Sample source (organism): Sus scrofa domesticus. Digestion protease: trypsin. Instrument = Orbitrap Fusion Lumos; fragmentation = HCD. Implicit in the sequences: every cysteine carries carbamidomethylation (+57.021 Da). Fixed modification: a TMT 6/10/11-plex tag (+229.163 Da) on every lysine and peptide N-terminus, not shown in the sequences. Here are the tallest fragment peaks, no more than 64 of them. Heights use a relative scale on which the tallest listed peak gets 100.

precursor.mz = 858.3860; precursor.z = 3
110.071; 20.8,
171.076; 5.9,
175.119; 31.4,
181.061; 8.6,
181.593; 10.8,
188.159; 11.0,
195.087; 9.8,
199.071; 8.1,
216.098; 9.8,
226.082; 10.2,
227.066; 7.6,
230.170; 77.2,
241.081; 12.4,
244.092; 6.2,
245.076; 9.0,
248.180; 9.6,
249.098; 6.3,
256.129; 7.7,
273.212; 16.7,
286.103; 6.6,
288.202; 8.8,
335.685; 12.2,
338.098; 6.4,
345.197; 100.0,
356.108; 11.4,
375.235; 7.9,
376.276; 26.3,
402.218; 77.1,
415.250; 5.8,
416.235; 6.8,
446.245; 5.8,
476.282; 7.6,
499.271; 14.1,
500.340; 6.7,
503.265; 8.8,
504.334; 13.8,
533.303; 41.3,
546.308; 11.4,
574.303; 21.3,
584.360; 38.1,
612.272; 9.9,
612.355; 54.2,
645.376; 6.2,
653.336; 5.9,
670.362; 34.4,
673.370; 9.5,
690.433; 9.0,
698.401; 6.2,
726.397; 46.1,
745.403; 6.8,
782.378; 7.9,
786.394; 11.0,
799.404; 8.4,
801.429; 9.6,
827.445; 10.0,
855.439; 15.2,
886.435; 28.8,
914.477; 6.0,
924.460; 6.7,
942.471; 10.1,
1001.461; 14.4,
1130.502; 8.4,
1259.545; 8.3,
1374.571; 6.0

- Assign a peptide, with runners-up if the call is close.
  N[+0.9840]GPLNESQEDEEDSEHGTSLR, secure, 99%

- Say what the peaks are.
  m/z 175.119: y1
m/z 288.202: y2
m/z 375.235: y3
m/z 476.282: y4
m/z 533.303: y5
m/z 670.362: y6
m/z 335.685: y6^2
m/z 799.404: y7
m/z 886.435: y8
m/z 1001.461: y9
m/z 1130.502: y10
m/z 1259.545: y11
m/z 1374.571: y12
m/z 345.197: b1
m/z 402.218: b2
m/z 499.271: b3
m/z 612.355: b4
m/z 726.397: b5
m/z 855.439: b6
m/z 942.471: b7
m/z 653.336: y6-17
m/z 782.378: y7-17
m/z 924.460: b7-18
m/z 584.360: a4
m/z 698.401: a5
m/z 827.445: a6
m/z 914.477: a7
m/z 195.087: internal-HG
m/z 216.098: internal-SQ
m/z 226.082: internal-NE-18
m/z 227.066: internal-ED-18
m/z 244.092: internal-NE
m/z 245.076: internal-ED
m/z 110.071: imm. H
m/z 230.170: tag ion

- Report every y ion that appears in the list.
  y1, y2, y3, y4, y5, y6, y7, y8, y9, y10, y11 and y12.

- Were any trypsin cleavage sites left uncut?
  Count: 0.